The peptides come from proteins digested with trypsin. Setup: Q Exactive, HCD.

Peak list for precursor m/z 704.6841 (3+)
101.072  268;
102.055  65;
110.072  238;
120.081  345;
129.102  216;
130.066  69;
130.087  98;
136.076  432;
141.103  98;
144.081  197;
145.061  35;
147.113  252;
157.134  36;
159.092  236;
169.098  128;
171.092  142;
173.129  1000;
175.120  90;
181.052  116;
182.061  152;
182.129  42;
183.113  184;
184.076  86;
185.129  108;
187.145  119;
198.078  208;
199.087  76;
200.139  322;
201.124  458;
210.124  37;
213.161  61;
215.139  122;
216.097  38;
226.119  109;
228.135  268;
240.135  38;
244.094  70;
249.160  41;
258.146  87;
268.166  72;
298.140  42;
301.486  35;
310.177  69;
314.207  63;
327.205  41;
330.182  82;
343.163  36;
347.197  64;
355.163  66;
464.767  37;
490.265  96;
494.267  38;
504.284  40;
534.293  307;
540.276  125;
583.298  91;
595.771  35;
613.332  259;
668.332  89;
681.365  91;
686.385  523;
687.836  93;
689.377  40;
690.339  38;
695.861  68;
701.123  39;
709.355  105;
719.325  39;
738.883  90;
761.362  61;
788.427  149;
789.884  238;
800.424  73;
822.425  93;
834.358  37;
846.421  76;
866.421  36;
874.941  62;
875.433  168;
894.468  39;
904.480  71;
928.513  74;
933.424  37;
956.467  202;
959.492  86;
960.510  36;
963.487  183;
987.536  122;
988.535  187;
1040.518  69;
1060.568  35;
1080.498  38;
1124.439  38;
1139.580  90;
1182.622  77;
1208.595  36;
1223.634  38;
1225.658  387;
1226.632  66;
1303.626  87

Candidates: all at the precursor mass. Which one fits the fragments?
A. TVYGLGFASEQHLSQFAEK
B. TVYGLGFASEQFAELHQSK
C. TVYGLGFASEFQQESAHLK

The answer is TVYGLGFASEQHLSQFAEK, option A.

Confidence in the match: near certain
Peak assignments: {"147.113": "y1", "347.197": "y3", "494.267": "y4", "709.355": "y6", "822.425": "y7", "959.492": "y8", "1303.626": "y11", "687.836": "y12(2+)", "761.362": "y13(2+)", "789.884": "y14(2+)", "846.421": "y15(2+)", "874.941": "y16(2+)", "956.467": "y17(2+)", "201.124": "b2", "534.293": "b5", "129.102": "y1-H2O", "130.087": "y1-NH3", "258.146": "y2-H2O", "130.066": "y2-NH3(2+)", "866.421": "y16-NH3(2+)", "183.113": "b2-H2O", "173.129": "a2", "228.135": "int(GLG)", "101.072": "imm Q", "102.055": "imm E", "110.072": "imm H", "120.081": "imm F", "136.076": "imm Y"}